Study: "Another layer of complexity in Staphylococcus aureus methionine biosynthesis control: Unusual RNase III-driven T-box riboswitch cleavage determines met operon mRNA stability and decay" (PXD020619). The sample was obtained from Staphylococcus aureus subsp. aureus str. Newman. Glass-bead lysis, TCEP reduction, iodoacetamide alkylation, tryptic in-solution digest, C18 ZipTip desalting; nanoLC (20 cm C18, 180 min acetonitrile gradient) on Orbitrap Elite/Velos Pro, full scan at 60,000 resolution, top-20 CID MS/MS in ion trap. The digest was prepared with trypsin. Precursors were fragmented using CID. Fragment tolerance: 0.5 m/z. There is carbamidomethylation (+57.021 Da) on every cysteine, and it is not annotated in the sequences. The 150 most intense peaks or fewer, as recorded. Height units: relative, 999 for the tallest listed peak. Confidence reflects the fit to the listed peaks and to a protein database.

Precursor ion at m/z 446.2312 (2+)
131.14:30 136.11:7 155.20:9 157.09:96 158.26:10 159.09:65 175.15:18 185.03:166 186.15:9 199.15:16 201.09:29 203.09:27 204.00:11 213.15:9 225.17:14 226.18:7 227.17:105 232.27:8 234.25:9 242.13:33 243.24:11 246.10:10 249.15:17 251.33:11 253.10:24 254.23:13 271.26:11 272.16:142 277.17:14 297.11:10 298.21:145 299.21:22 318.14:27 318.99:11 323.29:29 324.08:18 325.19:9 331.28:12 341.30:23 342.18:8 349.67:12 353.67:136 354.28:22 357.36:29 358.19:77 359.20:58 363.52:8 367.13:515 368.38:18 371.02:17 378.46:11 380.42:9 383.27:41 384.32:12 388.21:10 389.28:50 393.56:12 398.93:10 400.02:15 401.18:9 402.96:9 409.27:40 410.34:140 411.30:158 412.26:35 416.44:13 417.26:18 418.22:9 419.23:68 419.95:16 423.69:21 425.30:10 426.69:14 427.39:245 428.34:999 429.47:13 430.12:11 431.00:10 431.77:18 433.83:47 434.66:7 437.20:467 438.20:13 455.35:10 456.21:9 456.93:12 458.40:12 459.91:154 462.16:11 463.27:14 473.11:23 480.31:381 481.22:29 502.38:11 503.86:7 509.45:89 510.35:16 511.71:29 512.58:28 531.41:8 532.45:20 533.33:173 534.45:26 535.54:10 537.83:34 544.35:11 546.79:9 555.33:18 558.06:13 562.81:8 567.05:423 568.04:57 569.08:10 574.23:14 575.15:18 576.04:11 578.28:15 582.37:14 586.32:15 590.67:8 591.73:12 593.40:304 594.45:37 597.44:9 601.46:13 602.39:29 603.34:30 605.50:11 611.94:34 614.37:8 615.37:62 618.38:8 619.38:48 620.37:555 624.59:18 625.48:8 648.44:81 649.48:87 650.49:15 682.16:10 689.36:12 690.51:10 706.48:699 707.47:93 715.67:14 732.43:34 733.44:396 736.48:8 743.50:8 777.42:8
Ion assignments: y5 at 620.37, y6++ at 367.13, p-H2O++ at 437.20, y6 at 733.44, y4 at 533.33, y1 at 185.03, y2 or b3 at 272.16, y3 at 419.23, b2 at 159.09, a2 at 131.14, y4 isotope at 534.45, b4-H2O at 341.30
Plausible peptides:
* SALSNFSR(+10.01) - very high, 99%
Mods: a heavy SILAC label on R8
Mass error: -0.8 ppm
Matched intensity: 29%
Bond coverage: 5 of 7
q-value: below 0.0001
Neutral mass: 890.448 Da
Residues whose order the peaks leave open: S1-A2, F6-S7